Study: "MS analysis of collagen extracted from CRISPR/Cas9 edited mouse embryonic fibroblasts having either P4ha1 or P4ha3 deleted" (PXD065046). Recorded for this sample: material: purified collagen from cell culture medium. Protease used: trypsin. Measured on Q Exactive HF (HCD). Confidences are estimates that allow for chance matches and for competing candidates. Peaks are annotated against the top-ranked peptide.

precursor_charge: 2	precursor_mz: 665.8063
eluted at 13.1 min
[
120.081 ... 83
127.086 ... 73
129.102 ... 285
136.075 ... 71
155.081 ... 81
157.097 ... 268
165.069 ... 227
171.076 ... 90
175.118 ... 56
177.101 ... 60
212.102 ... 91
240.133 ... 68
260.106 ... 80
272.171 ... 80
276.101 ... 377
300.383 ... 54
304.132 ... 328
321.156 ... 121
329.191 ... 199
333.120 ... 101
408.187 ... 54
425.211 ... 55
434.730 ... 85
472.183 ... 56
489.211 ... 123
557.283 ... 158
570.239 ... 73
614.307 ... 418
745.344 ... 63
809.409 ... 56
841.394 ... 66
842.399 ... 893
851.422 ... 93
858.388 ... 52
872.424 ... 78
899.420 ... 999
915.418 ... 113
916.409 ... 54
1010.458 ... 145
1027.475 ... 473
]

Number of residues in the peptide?
13 amino acid residues.

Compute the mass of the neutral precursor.
In daltons, 1329.598, from (m/z − 1.00728) × 2.

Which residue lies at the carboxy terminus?
Arginine, i.e. R.

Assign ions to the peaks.
internal GP-CO	127.086
a2	129.102
internal GP	155.081
b2	157.097
y1	175.118
b3-CH4SO	240.133
y2	272.171
internal M(+15.99)Q	276.101
b3	304.132
y3	329.191
internal M(+15.99)QG	333.120
b5-CH4SO	425.211
b5-NH3	472.183
b5	489.211
y5	557.283
y6	614.307
y7	745.344
y8	842.399
y9	899.420
y10-NH3	1010.458
y10	1027.475

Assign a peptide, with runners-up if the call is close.
GVM(+15.99)QGPMGPMGPR 0.99

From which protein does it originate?
Collagen alpha-1(II) chain (Col2a1, P28481), residues 197 to 209.

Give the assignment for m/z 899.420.
The signal at m/z 899.420 corresponds to y9, namely the last 9 residues (GPMGPMGPR), charge 1+.